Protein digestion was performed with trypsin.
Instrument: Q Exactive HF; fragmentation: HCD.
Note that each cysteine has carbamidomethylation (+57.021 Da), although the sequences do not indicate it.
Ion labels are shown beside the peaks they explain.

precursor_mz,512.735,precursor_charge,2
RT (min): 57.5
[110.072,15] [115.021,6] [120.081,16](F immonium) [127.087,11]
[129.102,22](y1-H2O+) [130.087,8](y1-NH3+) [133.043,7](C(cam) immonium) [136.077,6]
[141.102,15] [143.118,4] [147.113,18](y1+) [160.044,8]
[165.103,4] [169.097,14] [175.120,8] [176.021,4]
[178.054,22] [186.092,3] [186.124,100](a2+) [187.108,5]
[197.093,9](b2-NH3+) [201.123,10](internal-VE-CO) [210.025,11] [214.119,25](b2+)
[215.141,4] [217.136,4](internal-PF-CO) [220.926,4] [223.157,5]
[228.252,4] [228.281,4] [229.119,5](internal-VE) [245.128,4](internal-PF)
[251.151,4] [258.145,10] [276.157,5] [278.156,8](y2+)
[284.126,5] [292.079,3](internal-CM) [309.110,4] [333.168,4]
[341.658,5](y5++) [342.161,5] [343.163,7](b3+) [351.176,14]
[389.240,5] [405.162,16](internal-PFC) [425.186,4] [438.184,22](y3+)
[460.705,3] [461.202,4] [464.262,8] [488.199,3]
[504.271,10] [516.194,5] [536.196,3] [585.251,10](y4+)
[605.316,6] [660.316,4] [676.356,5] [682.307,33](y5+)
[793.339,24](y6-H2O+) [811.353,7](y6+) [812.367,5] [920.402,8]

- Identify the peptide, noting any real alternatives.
  * NVEPFCMK - 0.99